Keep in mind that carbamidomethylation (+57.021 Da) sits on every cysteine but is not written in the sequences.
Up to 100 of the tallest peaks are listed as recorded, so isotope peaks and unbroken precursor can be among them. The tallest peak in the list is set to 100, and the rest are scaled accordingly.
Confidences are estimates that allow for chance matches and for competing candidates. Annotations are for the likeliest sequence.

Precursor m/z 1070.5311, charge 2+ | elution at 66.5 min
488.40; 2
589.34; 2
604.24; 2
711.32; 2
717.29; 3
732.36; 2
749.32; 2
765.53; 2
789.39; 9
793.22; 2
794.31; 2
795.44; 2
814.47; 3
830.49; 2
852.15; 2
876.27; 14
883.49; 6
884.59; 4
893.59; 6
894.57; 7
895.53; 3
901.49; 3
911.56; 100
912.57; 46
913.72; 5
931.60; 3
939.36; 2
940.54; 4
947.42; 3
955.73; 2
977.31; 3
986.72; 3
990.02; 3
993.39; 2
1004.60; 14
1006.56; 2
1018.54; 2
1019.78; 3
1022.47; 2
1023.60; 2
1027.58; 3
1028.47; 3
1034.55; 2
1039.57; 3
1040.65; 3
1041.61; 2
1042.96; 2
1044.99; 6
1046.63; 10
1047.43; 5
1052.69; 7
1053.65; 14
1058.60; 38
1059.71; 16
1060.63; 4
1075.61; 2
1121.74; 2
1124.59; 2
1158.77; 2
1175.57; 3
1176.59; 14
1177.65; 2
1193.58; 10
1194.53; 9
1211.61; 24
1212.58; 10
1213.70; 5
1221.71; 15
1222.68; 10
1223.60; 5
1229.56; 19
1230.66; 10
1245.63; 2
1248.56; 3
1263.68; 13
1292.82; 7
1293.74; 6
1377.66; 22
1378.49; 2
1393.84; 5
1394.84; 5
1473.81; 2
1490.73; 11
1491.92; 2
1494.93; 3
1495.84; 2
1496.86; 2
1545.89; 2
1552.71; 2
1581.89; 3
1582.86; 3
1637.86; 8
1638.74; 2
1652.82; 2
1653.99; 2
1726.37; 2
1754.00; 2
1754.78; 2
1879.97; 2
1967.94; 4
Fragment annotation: 589.34 y5, 717.29 y7, 814.47 y8, 911.56 y9, 1058.60 y10, 1221.71 y11, 1292.82 y12, 1393.84 y13, 1494.93 y14, 1581.89 y15, 1229.56 b12, 1652.82 b17, 1879.97 b19, 893.59 y9-H2O, 894.57 y9-NH3, 830.49 b9-H2O, 901.49 b10-H2O, 1211.61 b12-H2O, 895.53 y9-NH3 isotope, 912.57 y9 isotope, 1059.71 y10 isotope, 1212.58 b12-H2O isotope, 1222.68 y11 isotope, 1230.66 b12 isotope, 1293.74 y12 isotope, 1394.84 y13 isotope, 1495.84 y14 isotope, 1582.86 y15 isotope, 1653.99 b17 isotope
Sequences that fit:
1. SLDATASTTAYFPPGATLNNK	0.99
Formula: C94H146N24O33; Calculated monoisotopic mass: 2139.0484 Da; Precursor mass error: -0.4 ppm; Cleavages seen: 12 of 20; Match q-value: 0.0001; Source protein: DnaJ homolog subfamily C member 10 (Dnajc10, Q498R3); Taxon: Rattus norvegicus; Precursor neutral mass: 2139.048 Da; Order not fixed by the main ion series: S1-A6, G15-A16, L18-N19, N20-K21

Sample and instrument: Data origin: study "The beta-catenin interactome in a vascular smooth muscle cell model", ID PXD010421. The sample was sourced from Rattus norvegicus. Sample conditions: strain: A10 (ATCC CRL-1476); material: aortic vascular smooth muscle cells; medium: high glucose DMEM with 10% fetal bovine serum; treatment: anti-beta-catenin antibody pull-down; extract: immunoprecipitate eluate. Peptides were generated by digestion with trypsin. Note that the data were acquired on LTQ Orbitrap Elite with CID fragmentation. The fragment scans are low resolution (about ±0.5 m/z).